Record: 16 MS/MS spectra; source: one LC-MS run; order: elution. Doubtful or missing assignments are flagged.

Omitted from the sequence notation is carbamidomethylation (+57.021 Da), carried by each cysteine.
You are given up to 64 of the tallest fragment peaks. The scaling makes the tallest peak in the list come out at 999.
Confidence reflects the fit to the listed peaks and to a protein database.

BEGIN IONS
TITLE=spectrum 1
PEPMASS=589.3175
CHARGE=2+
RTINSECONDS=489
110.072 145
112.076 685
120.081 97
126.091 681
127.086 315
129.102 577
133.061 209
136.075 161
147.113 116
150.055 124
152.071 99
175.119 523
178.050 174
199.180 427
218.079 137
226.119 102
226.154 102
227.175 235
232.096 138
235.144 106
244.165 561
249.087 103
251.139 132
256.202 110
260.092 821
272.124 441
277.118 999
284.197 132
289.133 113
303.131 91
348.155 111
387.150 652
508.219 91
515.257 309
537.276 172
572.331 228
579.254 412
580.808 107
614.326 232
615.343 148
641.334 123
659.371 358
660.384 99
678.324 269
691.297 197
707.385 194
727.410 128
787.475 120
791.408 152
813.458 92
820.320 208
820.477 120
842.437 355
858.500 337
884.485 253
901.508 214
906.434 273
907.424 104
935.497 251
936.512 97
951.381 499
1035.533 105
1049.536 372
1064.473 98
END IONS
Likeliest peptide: KNDLK[+42.0106]SGAFR [90%]
Molecular formula: C51H84N16O16; Explained intensity: 16%; Protein match: Co-chaperone DjlA N-terminal domain-containing protein (SCO3767, Q9F2L4); Species: Streptomyces coelicolor
Peak assignments: imm F 120.081, imm K(ac)-NH3 126.091, y1 175.119, b2-NH3 226.119, y5 537.276, parent-NH3^2 580.808, y6 707.385, y7 820.477, y8 935.497, y9 1049.536

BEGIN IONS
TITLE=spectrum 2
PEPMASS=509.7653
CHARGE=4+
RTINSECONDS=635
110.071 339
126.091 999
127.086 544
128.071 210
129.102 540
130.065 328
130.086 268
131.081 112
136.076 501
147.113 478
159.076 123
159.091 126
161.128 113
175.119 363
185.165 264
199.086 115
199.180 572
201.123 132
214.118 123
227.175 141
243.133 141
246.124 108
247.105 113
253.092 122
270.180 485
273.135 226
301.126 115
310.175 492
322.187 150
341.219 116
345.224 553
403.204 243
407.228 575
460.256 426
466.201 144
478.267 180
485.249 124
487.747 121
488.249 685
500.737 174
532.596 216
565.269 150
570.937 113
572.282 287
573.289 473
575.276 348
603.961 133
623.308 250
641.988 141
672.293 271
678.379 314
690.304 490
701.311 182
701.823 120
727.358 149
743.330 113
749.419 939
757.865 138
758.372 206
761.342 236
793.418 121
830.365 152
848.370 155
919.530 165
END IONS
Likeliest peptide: LLVDHNVPHCK[+42.0106]SNAVYK [90%]
Molecular formula: C90H142N26O26S; Explained intensity: 29%; Protein match: SUF system FeS cluster assembly SufBD core domain-containing protein (SCO1924, Q9XAD2); Species: Streptomyces coelicolor
Peak assignments: imm H 110.071, imm K(ac)-NH3 126.091, y1-H2O 129.102, y1-NH3 130.086, imm Y 136.076, y1 147.113, a2 199.180, b2 227.175, y2 310.175, y13^3 532.596, y14^3 570.937, y15^3 603.961, y10^2 623.308

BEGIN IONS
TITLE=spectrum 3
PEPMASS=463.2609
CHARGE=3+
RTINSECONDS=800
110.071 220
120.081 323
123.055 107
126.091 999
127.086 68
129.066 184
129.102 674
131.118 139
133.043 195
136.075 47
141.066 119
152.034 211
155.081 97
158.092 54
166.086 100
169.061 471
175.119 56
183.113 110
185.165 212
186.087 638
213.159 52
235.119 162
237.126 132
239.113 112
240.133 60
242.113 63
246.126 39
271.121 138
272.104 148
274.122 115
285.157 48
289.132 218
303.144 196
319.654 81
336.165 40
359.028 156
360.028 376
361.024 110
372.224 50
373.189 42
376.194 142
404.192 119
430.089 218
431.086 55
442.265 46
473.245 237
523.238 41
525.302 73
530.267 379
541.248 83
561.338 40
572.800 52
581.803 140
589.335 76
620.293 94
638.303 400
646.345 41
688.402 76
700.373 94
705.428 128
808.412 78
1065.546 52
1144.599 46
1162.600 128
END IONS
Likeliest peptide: KVDVFVK[+42.0106]GPGSGR [99%]
Molecular formula: C62H102N18O18; Explained intensity: 26%; Protein match: Small ribosomal subunit protein uS11 (rpsK, P72403); Species: Streptomyces coelicolor
Peak assignments: imm F 120.081, imm K(ac)-NH3 126.091, y1-NH3 158.092, y1 175.119, y5^2 237.126, y4 376.194, b4 442.265, y5 473.245, y6 530.267, a5 561.338, b5 589.335, b6 688.402, y7 700.373

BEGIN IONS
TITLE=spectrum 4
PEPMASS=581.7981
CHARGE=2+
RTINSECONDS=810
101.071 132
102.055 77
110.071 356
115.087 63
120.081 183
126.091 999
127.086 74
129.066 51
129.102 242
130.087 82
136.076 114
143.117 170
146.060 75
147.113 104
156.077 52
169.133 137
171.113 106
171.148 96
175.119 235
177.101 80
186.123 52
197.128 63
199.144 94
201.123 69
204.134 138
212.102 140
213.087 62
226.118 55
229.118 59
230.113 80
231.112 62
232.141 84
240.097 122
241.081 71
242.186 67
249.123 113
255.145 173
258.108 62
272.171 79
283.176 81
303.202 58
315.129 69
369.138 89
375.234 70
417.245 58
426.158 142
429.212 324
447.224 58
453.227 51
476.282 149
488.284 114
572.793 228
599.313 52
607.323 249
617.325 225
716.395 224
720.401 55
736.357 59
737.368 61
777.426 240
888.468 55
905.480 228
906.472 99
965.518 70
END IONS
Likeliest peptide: QEQGLMTSIR [99%]
Molecular formula: C47H83N15O17S; Explained intensity: 28%; Protein match: ATP synthase subunit alpha (atpA, Q9K4D5); Species: Streptomyces coelicolor
Peak assignments: a1 101.071, imm E 102.055, y1 175.119, a2 230.113, b2-H2O 240.097, b2-NH3 241.081, b2 258.108, int. EQG 315.129, b3-NH3 369.138, y3 375.234, b4-NH3 426.158, y4 476.282, parent-H2O^2 572.793, y5 607.323, y6 720.401, y7 777.426, y8 905.480

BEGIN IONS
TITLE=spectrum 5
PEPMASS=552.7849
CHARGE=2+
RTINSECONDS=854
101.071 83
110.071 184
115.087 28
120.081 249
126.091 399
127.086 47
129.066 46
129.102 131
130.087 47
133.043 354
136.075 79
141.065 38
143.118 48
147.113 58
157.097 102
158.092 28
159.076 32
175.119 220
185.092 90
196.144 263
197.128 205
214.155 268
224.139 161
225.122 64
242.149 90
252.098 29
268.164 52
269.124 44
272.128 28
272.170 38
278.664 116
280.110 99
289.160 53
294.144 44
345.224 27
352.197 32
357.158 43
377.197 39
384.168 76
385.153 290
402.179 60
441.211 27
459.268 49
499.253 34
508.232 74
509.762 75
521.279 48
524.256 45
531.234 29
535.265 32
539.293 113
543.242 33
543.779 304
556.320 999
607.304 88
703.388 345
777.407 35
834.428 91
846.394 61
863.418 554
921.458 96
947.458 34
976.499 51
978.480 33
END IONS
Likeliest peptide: QLCFPK[+42.0106]NR [99%]
Molecular formula: C48H77N15O13S; Explained intensity: 67%; Protein match: Exonuclease (SCO6341, O86610); Species: Streptomyces coelicolor
Peak assignments: a1 101.071, imm F 120.081, imm K(ac)-NH3 126.091, imm C(cam) 133.043, imm K(ac) 143.118, y1-NH3 158.092, y1 175.119, a2 214.155, b2-H2O 224.139, b2-NH3 225.122, b2 242.149, int. PK[+42.0106] 268.164, y4^2 278.664, y2 289.160, y5^2 352.197, b3-H2O 384.168, b3-NH3 385.153, b3 402.179, y3 459.268, b4-H2O 531.234, y4-NH3 539.293, parent-H2O^2 543.779, y4 556.320, y5 703.388, y6-NH3 846.394, y6 863.418, y7 976.499

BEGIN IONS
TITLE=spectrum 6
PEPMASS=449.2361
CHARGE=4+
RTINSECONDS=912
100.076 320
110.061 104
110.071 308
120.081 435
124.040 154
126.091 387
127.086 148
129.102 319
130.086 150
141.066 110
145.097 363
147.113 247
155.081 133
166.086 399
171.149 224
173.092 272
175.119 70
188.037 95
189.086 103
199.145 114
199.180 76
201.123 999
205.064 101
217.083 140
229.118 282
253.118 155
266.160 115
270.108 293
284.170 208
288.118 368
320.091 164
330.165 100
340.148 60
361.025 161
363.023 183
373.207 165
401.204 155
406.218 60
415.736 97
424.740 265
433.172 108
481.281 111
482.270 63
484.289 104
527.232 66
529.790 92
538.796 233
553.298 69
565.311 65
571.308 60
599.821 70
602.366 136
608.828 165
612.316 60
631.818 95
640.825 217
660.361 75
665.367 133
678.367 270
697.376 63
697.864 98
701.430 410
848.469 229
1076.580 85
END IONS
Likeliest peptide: ATDILGM[+15.9949]DIK[+42.0106]GHTVHK [99%]
Molecular formula: C77H128N22O25S; Explained intensity: 52%; Protein match: Succinate--CoA ligase [ADP-forming] subunit beta 1 (sucC1, Q9KY56); Species: Streptomyces coelicolor
Peak assignments: imm H 110.071, imm K(ac)-NH3 126.091, y1-H2O 129.102, y1-NH3 130.086, a2 145.097, y1 147.113, b2-H2O 155.081, b2 173.092, y2-H2O 266.160, b3-H2O 270.108, y2 284.170, b3 288.118, int. GM[+15.9949]D 320.091, int. TDI 330.165, a4 373.207, b4 401.204, y7-H2O^2 415.736, y7^2 424.740, int. LGM[+15.9949]D 433.172, y8^2 481.281, y4 484.289, y9-H2O^2 529.790, y9^2 538.796, b6-H2O 553.298, b6 571.308, y11-CH4SO^2 608.828, y10^2 612.316, y11-H2O^2 631.818, y11^2 640.825, y6-H2O 660.361, y6 678.367, y7 848.469, y9 1076.580

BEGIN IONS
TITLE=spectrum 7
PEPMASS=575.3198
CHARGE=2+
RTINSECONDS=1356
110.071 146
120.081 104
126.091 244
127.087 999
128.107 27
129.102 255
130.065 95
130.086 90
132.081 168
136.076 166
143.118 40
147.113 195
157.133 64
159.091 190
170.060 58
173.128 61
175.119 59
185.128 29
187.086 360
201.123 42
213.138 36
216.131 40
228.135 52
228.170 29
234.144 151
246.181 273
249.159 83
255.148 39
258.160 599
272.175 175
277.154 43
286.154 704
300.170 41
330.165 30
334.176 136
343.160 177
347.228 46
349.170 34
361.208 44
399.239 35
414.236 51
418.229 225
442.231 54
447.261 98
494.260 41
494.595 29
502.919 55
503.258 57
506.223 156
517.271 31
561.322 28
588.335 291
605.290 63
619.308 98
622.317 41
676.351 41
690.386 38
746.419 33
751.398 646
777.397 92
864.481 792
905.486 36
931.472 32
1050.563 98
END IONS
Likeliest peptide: VWIYK[+42.0106]GDVK [99%]
Molecular formula: C56H84N12O14; Explained intensity: 64%; Protein match: Small ribosomal subunit protein uS3 (rpsC, Q9L0D4); Species: Streptomyces coelicolor
Peak assignments: imm K(ac)-NH3 126.091, y1-H2O 129.102, y1-NH3 130.086, imm Y 136.076, imm K(ac) 143.118, y1 147.113, imm W 159.091, int. K[+42.0106]G 228.135, y2-H2O 228.170, y2 246.181, int. IY-CO 249.159, a2 258.160, int. WI-CO 272.175, int. IY 277.154, b2 286.154, int. WI 300.170, int. YK[+42.0106] 334.176, int. K[+42.0106]GD 343.160, y3 361.208, b3 399.239, y4 418.229, int. K[+42.0106]GDV 442.231, int. IYK[+42.0106] 447.261, int. YK[+42.0106]GD 506.223, y8-NH3^2 517.271, y5 588.335, y6 751.398, y7 864.481, y8 1050.563

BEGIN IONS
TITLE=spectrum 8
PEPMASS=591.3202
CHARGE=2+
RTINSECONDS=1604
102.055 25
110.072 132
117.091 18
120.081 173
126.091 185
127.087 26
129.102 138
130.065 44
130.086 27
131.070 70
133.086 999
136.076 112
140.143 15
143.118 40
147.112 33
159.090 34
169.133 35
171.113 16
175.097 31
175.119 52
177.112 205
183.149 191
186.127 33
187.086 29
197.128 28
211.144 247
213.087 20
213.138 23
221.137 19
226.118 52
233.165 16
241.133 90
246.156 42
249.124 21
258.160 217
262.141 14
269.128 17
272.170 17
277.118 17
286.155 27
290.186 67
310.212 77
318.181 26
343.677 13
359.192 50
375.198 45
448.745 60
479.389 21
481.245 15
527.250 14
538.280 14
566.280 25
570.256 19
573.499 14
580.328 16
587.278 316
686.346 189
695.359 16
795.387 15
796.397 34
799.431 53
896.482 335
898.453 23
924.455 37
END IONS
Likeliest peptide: WVPIVPDEAR [99%]
Molecular formula: C55H84N14O15; Explained intensity: 30%
Peak assignments: imm E 102.055, imm W 159.090, y1 175.119, y2 246.156, a2 258.160, b2 286.155, int. VPI 310.212, y6^2 343.677, y3 375.198, y8^2 448.745, y5-NH3 570.256, y5 587.278, y6 686.346, y7 799.431, y8 896.482

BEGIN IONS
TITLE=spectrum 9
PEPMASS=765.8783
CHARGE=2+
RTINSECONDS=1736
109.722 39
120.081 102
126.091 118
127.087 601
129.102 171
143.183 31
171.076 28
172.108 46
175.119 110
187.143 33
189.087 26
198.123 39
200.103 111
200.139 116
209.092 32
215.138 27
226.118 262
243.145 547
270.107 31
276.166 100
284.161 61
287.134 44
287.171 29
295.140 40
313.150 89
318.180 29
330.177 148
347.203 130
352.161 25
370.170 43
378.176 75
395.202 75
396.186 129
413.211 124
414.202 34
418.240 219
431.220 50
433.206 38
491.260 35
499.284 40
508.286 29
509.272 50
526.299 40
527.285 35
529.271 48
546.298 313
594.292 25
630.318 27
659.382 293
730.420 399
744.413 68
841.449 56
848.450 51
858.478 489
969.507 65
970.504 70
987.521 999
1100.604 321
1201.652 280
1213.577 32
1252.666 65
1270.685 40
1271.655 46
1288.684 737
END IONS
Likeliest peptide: FKDYSPAFTLDGK[+42.0106] [45%]; or FK[+42.0106]DYSPAFTLDGK [15%]; or something unlisted [40%]
These differ only in where the modification sits.
Peak assignments (top candidate): imm F 120.081, imm K(ac)-NH3 126.091, b2 276.166, b7-H2O^2 396.186

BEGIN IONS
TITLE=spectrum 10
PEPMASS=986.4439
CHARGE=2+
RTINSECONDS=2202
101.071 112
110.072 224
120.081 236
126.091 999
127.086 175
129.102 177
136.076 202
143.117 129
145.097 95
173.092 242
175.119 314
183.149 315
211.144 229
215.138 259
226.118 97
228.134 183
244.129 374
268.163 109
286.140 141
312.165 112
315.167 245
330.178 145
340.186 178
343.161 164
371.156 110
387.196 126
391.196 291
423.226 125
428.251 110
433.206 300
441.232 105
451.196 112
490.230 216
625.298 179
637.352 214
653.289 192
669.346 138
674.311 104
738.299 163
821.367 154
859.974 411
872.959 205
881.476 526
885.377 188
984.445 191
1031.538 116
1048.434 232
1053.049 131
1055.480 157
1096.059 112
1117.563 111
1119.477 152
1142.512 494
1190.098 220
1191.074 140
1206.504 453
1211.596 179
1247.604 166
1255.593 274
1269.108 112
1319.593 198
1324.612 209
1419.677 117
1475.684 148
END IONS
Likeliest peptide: FDK[+42.0106]GYISAYFATDM[+15.9949]ER [99%]
Molecular formula: C89H126N20O29S; Explained intensity: 47%; Protein match: Chaperonin GroEL 2 (groEL2, Q9KXU5); Species: Streptomyces coelicolor
Peak assignments: imm F 120.081, imm K(ac)-NH3 126.091, imm Y 136.076, imm K(ac) 143.117, y1 175.119, int. DK[+42.0106]G 343.161, y3-CH4SO 387.196, int. K[+42.0106]GY 391.196, b3 433.206, y3 451.196, b4 490.230, a5 625.298, b5 653.289, y6-CH4SO 674.311, y6 738.299, y7 885.377, y8-CH4SO 984.445, y8 1048.434, y9-CH4SO 1055.480, y9 1119.477, y10-CH4SO 1142.512, y10 1206.504, y11-CH4SO 1255.593, y11 1319.593, y13-CH4SO 1475.684

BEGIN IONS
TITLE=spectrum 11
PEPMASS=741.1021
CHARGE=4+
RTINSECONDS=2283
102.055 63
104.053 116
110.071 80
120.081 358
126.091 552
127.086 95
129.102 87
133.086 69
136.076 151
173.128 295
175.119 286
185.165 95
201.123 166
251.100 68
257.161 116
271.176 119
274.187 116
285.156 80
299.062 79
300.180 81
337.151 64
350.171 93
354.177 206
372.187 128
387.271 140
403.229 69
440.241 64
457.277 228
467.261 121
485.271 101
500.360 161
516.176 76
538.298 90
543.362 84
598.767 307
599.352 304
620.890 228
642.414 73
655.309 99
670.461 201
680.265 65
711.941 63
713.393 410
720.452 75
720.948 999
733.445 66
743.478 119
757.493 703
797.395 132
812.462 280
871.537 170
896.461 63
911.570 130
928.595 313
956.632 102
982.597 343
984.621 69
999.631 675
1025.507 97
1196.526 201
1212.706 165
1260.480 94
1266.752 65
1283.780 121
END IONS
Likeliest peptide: VHQFDK[+42.0106]VEMFSYVLPEDSQAEHQR [90%]
Molecular formula: C131H193N35O42S; Explained intensity: 22%; Protein match: Serine--tRNA ligase (serS, Q9ZBX1); Species: Streptomyces coelicolor
Peak assignments: imm E 102.055, imm M 104.053, imm H 110.071, imm F 120.081, imm K(ac)-NH3 126.091, imm Y 136.076, y1 175.119, y3 440.241, y10^2 598.767, y11^2 655.309, b6 797.395, b7 896.461, b8 1025.507, y10 1196.526

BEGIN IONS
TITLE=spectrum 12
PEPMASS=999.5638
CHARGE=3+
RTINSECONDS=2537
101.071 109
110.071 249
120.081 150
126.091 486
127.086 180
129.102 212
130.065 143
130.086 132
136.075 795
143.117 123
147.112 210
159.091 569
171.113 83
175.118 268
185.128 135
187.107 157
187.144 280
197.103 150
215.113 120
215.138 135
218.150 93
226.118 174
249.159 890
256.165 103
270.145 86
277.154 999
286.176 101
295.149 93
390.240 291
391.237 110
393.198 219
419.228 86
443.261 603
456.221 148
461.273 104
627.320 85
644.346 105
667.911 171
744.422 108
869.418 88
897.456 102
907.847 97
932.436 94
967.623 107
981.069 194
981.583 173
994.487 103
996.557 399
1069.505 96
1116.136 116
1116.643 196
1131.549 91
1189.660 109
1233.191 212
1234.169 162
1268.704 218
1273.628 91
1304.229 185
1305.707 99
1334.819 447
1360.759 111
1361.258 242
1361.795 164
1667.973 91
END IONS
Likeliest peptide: YLLAASFGNVHGVYK[+42.0106]PGNVVLRPELLK [90%]
Molecular formula: C141H222N36O36; Explained intensity: 62%; Protein match: Fructose-bisphosphate aldolase (fba, Q9X8R6); Species: Streptomyces coelicolor
Peak assignments: imm H 110.071, imm F 120.081, imm K(ac)-NH3 126.091, y1-H2O 129.102, y1-NH3 130.086, imm Y 136.075, imm K(ac) 143.117, y1 147.112, int. LA 185.128, y3^2 187.144, a2 249.159, int. LAA 256.165, b2 277.154, b3 390.240, b4-H2O 443.261, b4 461.273, y12^2 667.911, y8 967.623, y17^2 981.069, y20^2 1116.136, y20^2 13C 1116.643, y21^2 1189.660, y22^2 1233.191, y23^2 1268.704, y24^2 1304.229, y12 1334.819, y25^2 1360.759, y25^2 13C 1361.258, y14 1667.973

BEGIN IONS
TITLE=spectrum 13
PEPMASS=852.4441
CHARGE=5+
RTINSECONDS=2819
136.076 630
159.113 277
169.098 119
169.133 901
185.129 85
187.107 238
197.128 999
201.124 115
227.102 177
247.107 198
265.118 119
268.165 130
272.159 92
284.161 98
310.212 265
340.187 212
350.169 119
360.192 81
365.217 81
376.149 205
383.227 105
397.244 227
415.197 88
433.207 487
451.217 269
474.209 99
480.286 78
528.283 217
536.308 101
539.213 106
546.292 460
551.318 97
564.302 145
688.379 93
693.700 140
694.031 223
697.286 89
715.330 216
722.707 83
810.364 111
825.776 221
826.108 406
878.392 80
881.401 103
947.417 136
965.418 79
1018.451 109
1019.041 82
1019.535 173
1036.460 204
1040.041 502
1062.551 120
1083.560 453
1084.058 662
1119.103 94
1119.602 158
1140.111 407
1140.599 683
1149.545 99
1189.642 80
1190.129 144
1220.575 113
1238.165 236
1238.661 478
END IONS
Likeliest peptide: SVYTLPELPYDYSALAPVISPEIIELHHDK[+42.0106]HHAAYVK [90%]
Molecular formula: C199H297N47O57; Explained intensity: 59%; Protein match: Superoxide dismutase [Fe-Zn] 1 (sodF1, O51917); Species: Streptomyces coelicolor
Peak assignments: imm Y 136.076, a2 159.113, b2-H2O 169.098, b2 187.107, int. APV 268.165, int. SAL 272.159, int. PVI 310.212, int. LPE 340.187, b3 350.169, int. PYD 376.149, int. PVIS 397.244, b4-H2O 433.207, b4 451.217, y4 480.286, a5 536.308, int. PYDY 539.213, b5-H2O 546.292, y5 551.318, b5 564.302, y6 688.379, y17^3 693.700, y17^3 13C 694.031, int. PYDYSA 697.286, int. PELPYD 715.330, y18^3 722.707, y21^3 825.776, y21^3 13C 826.108, y17^2 1040.041, y18^2 1083.560, y18^2 13C 1084.058, y19^2 1140.111, y20^2 1189.642, y21^2 1238.165, y21^2 13C 1238.661

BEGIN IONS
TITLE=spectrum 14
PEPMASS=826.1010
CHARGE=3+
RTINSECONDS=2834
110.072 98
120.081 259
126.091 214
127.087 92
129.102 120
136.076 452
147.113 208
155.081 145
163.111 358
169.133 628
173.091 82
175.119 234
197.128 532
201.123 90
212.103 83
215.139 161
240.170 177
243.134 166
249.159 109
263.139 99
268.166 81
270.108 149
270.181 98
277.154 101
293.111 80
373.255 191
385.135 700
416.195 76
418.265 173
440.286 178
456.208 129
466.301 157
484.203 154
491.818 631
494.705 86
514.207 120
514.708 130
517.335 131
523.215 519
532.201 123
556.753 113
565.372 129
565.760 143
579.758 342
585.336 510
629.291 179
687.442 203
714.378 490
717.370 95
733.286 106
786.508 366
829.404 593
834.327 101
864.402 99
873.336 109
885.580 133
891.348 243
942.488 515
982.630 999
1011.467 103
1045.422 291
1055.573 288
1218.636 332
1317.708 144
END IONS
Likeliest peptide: ELLSEYEFPGDDVPVVK[+42.0106]VSALK [90%]
Molecular formula: C114H178N24O37; Explained intensity: 39%; Protein match: Elongation factor Tu-1 (tuf1, P40174); Species: Streptomyces coelicolor
Peak assignments: imm F 120.081, imm K(ac)-NH3 126.091, y1-H2O 129.102, imm Y 136.076, y1 147.113, y4-NH3^2 201.123, a2 215.139, b2 243.134, int. PGD 270.108, int. PGDD 385.135, y4 418.265, int. PVVK[+42.0106] 466.301, int. PGDDV 484.203, y9^2 491.818, y5 517.335, int. PVVK[+42.0106]V 565.372, y6 687.442, y7 786.508, b7 864.402, y8 885.580, y9 982.630, b8 1011.467

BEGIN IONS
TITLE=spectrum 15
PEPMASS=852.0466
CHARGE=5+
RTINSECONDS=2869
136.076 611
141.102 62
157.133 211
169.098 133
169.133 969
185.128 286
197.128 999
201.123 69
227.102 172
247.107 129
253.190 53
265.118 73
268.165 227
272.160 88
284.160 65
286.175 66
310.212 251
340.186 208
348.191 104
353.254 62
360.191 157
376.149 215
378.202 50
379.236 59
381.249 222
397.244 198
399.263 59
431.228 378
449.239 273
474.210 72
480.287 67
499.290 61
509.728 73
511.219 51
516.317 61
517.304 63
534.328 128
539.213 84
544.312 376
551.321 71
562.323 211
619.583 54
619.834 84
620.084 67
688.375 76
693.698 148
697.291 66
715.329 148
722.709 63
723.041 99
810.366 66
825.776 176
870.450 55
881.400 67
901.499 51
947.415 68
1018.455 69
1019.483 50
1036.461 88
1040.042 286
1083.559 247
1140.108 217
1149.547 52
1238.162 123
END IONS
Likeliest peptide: ALYTLPELPYDYSALAPVISPEIIELHHDK[+42.0106]HHAAYVK [90%]
Molecular formula: C200H299N47O56; Explained intensity: 60%; Protein match: Superoxide dismutase (sodF2, Q7AKR0); Species: Streptomyces coelicolor
Peak assignments: imm Y 136.076, a2 157.133, b2 185.128, int. APV 268.165, int. SAL 272.160, int. PVI 310.212, int. LPE 340.186, b3 348.191, int. LYT-H2O 360.191, int. PYD 376.149, int. LYT 378.202, int. LAPV 381.249, int. PVIS 397.244, b4-H2O 431.228, b4 449.239, y4 480.287, a5 534.328, int. PYDY 539.213, b5-H2O 544.312, y5 551.321, b5 562.323, y6 688.375, y17^3 693.698, int. PELPYD 715.329, y18^3 722.709, y18^3 13C 723.041, y21^3 825.776, y14^2 870.450, b8 901.499, y17^2 1040.042, y18^2 1083.559, y19^2 1140.108, y21^2 1238.162

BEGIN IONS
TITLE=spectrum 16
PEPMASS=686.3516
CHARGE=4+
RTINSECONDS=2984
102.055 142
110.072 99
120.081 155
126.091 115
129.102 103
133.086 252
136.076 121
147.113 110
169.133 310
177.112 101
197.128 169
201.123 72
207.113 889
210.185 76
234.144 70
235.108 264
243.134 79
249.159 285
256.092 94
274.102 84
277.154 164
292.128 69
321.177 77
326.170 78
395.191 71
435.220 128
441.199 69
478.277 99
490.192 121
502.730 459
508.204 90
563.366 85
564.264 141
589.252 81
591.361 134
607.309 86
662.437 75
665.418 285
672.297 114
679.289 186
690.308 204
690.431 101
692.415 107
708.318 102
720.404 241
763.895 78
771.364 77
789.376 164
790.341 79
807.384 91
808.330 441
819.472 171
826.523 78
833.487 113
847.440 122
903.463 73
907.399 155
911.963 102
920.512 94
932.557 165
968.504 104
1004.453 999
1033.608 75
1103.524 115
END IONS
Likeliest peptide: SFGSEVTVIEGLK[+42.0106]HLVPVEDENSSK [99%]
Molecular formula: C120H192N30O43; Explained intensity: 68%; Protein match: Dihydrolipoyl dehydrogenase (pdhL, Q9S2Q6); Species: Streptomyces coelicolor
Peak assignments: imm E 102.055, imm H 110.072, imm F 120.081, imm K(ac)-NH3 126.091, y1-H2O 129.102, y1 147.113, int. VP-CO 169.133, int. VP 197.128, int. VT 201.123, a2 207.113, y2 234.144, b2 235.108, int. IE 243.134, int. GSE-H2O 256.092, int. GSE 274.102, b3 292.128, y3 321.177, int. PVE 326.170, y4 435.220, int. PVED 441.199, int. GLK[+42.0106]H 478.277, b5-H2O 490.192, y9^2 502.730, b5 508.204, y5 564.264, y6 679.289, b7-H2O 690.308, b7 708.318, b14^2 763.895, b8-H2O 789.376, b8 807.384, y7 808.330, y15^2 847.440, y8 907.399, y16^2 911.963, y17^2 968.504, y9 1004.453, y10 1103.524

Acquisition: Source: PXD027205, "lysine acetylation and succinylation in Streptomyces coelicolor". Organism(s): Streptomyces coelicolor. Recorded for this sample: strain: M145; material: mycelium cells; medium: TSB with 50 mM glucose; time: log phase, 2 days. The digestion used trypsin. Mass spectrometer Q Exactive HF-X, fragmentation HCD.